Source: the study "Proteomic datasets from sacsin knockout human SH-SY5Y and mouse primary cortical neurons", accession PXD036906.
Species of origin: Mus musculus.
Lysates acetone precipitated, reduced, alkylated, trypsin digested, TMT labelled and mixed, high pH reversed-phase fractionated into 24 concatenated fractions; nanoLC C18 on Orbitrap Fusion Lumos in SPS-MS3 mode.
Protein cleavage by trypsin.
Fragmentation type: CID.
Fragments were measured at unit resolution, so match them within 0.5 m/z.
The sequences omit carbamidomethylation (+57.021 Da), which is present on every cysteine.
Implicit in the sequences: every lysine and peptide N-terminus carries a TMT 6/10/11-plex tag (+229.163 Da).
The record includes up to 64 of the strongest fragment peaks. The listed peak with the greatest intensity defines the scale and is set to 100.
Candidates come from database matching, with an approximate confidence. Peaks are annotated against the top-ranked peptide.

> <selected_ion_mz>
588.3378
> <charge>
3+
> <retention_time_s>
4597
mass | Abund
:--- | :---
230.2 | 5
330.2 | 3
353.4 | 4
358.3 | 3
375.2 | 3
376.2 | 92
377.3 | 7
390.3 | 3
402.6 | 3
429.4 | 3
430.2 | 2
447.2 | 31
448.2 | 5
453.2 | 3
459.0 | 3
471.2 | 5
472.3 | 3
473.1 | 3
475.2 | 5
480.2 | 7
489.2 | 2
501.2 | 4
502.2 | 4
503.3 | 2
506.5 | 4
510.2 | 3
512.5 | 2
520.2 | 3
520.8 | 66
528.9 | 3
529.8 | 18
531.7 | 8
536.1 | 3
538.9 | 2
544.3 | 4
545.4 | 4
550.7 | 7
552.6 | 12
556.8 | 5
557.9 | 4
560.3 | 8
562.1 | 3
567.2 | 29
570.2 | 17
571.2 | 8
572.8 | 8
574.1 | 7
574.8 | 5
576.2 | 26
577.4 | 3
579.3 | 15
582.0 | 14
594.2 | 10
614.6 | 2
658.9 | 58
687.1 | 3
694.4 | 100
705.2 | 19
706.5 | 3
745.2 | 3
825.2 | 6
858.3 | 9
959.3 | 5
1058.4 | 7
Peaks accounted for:
376.2  y1
377.3  y1 iso1
402.6  y5 2+
447.2  y2
448.2  y2 iso1
453.2  y6 2+
475.2  a2
480.2  b6 2+
520.8  b7-H2O 2+
529.8  b7 2+
576.2  y3
594.2  b8 2+
658.9  b9 2+
694.4  b10 2+
705.2  y4
745.2  b4
858.3  b5
959.3  b6
1058.4  b7
Candidate: SWEIITVEEAK
How sure: 99%
Precursor error: -0.2 ppm; Explained intensity: 66%; Cleavages seen: 7 of 10; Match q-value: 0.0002; From protein: Nuclear receptor coactivator 7 (Ncoa7, Q6DFV7); Order not shown by the fragments: S1-I4